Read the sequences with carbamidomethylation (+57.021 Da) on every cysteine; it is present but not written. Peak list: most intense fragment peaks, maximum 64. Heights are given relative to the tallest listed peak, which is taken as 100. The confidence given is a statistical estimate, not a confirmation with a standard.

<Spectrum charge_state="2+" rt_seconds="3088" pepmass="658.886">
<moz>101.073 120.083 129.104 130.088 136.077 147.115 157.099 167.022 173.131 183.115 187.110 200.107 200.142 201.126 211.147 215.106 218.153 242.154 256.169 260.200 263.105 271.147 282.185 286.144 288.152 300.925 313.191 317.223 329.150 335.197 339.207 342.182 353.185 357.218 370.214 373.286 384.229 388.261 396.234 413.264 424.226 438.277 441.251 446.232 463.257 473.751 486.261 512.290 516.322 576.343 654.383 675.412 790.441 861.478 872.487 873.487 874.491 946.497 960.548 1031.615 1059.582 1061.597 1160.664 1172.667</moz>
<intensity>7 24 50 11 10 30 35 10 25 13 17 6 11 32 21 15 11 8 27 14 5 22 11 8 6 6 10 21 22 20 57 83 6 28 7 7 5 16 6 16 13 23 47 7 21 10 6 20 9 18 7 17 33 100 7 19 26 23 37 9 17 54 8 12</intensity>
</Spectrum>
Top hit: GVVTVADVIQSTK [0.99]
Mods: none | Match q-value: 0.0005 | Observed mass: 1315.757 Da | Residues the ladder does not order: G1-V2, S11-T12
Assignments: 147.115: y1; 335.197: y3; 463.257: y4; 576.343: y5; 675.412: y6; 790.441: y7; 861.478: y8; 960.548: y9; 1061.597: y10; 1160.664: y11; 157.099: b2; 256.169: b3; 357.218: b4; 130.088: y1-NH3; 446.232: y4-NH3; 339.207: b4-H2O; 438.277: b5-H2O; 129.104: a2; 173.131: int VT-CO; 183.115: int VT-H2O; 187.110: int DV-CO; 201.126: int VT; 215.106: int DV; 242.154: int IQ; 286.144: int VAD; 101.073: imm(Q)

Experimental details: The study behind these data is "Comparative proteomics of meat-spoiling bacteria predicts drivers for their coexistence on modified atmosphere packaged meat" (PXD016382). Conditions of this sample: material: bacterial cells; medium: meat simulation medium; time: exponential growth phase. Protease for the digest: trypsin. These are HCD spectra acquired on Q Exactive HF-X.